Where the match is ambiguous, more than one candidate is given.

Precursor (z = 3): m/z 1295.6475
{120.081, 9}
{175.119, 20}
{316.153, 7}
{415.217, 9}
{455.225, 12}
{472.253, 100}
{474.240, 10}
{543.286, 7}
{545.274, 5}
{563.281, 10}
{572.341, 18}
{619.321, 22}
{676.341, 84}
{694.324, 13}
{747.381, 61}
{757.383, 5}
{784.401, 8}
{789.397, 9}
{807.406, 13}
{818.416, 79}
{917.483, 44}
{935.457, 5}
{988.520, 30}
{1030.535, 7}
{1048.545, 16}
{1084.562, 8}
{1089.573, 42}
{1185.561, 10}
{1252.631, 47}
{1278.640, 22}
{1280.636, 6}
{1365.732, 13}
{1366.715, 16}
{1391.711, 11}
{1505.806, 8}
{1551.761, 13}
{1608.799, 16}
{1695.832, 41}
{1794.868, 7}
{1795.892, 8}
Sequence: AFSSVAMIQLAEEEGLSLDVVSGGELYTAVAAGFPAER
How sure: 0.99
Modifications: none
Molecular formula: C172H270N42O58S
Precursor mass error: +0.4 ppm
Cleavages seen: 19 of 37
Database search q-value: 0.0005
Protein: Diaminopimelate decarboxylase (lysA, P23630)
Position in protein: 67-104
Organism: Bacillus subtilis
Ions assigned:
y1 175.119
y4 472.253
y5 619.321
y6 676.341
y7 747.381
y8 818.416
y9 917.483
y10 988.520
y11 1089.573
y12 1252.631
y13 1365.732
y15 1551.761
y16 1608.799
y17 1695.832
b6 563.281
b7 694.324
b8 807.406
b9 935.457
b10 1048.545
y4-NH3 455.225
b5-H2O 474.240
b6-H2O 545.274
b8-H2O 789.397
b10-H2O 1030.535
int(SLDV) 415.217
imm(F) 120.081

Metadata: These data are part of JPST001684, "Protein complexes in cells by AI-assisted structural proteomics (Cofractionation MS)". The sample analysed here came from Bacillus subtilis subsp. subtilis str. 168. The sample: strain: 168. Digestion: trypsin. Measurements were performed with Q Exactive as the instrument.